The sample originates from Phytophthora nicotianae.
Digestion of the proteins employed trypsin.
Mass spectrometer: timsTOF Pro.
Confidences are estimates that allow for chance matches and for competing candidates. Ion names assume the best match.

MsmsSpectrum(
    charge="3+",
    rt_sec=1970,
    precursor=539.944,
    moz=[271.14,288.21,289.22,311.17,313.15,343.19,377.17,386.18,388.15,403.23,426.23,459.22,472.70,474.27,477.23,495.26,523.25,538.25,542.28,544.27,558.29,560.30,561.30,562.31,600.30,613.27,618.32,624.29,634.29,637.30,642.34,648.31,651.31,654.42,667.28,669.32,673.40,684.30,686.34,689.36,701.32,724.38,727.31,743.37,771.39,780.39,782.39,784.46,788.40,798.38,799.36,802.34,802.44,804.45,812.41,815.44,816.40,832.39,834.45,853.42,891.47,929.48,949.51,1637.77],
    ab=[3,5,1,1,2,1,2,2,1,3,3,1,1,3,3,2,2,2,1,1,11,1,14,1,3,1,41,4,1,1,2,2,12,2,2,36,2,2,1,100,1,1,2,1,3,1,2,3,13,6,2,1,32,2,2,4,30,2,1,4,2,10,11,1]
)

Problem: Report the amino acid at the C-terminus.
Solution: Arginine [R].

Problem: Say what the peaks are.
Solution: {"689.36": "y7", "618.32": "y6", "669.32": "b7", "802.44": "y8", "816.40": "b8", "561.30": "y5", "788.40": "a8", "651.31": "b7-H2O", "949.51": "y9", "929.48": "b9", "798.38": "b8-H2O", "288.21": "y2", "600.30": "y6-H2O", "403.23": "y3", "426.23": "b5", "474.27": "y4", "313.15": "b4", "523.25": "b6-H2O", "799.36": "b8-NH3", "544.27": "y5-NH3"}

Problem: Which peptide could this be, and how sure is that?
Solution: PAGSIDQFLAGSADIR, probability 99%